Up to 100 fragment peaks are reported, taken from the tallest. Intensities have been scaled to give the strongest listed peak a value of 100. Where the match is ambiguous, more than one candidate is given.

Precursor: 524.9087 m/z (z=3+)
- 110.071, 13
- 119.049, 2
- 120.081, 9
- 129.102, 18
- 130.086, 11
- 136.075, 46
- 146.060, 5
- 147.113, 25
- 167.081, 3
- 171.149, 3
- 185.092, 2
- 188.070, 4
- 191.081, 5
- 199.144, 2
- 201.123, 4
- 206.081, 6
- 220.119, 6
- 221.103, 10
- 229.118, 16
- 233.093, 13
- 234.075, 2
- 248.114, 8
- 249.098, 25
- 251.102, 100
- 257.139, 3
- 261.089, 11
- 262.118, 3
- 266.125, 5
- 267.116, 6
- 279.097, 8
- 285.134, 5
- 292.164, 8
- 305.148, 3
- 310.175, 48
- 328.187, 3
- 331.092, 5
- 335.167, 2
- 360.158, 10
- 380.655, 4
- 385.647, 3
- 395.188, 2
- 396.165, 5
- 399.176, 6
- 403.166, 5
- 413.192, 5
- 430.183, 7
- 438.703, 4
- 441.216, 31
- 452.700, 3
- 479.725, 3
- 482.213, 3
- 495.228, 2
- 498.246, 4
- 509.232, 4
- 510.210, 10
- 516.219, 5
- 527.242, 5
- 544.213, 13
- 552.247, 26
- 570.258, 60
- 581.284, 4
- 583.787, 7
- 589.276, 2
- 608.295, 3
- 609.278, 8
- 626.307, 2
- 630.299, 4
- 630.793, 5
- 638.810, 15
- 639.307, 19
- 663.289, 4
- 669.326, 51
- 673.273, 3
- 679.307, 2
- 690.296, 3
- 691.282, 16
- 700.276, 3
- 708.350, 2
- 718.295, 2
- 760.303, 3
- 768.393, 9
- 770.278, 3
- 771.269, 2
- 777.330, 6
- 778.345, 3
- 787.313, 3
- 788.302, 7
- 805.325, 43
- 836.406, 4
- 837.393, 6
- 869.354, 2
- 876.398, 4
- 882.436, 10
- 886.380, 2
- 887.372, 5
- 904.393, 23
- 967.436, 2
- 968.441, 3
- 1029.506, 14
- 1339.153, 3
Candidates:
  DYQHFNVVEMYK, confident
Modifications: none; Calculated mass: 1571.7079 Da; Matched intensity: 76%; Bonds covered: 10 of 11; From protein: Serine/threonine-protein kinase PAK 6 (PAK6, Q9NQU5); Position in protein: 458-469; Observed mass: 1571.704 Da
Peak identities: 147.11 (y1 +K), 310.18 (y2 +Y), 441.22 (y3 +M), 570.26 (y4 +E), 669.33 (y5 +V), 335.17 (y5++), 768.39 (y6 +V), 882.44 (y7 +N), 1029.51 (y8 +F), 583.79 (y9++ +H), 279.10 (b2 +DY), 544.21 (b4 +QH), 691.28 (b5 +F), 805.33 (b6 +N), 403.17 (b6++), 904.39 (b7 +V), 452.70 (b7++), 129.10 (y1-H2O), 130.09 (y1-NH3), 292.16 (y2-H2O), 552.25 (y4-H2O), 638.81 (y10-H2O++), 639.31 (y10-NH3++), 261.09 (b2-H2O), 673.27 (b5-H2O), 787.31 (b6-H2O), 788.30 (b6-NH3), 886.38 (b7-H2O), 887.37 (b7-NH3), 251.10 (a2), 516.22 (a4), 663.29 (a5), 777.33 (a6), 876.40 (a7), 171.15 (int VV-CO), 199.14 (int VV), 201.12 (int VE-CO), 229.12 (int VE), 257.14 (int HF-CO), 262.12 (int FN), 266.13 (int QH), 285.13 (int HF), 328.19 (int VVE), 360.16 (int VEM), 399.18 (int HFN), 413.19 (int QHF), 498.25 (int HFNV), 110.07 (H immonium), 120.08 (F immonium), 136.08 (Y immonium)

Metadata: Biological source: Homo sapiens. The protein sample was treated with trypsin for digestion. Fragmentation was carried out by HCD.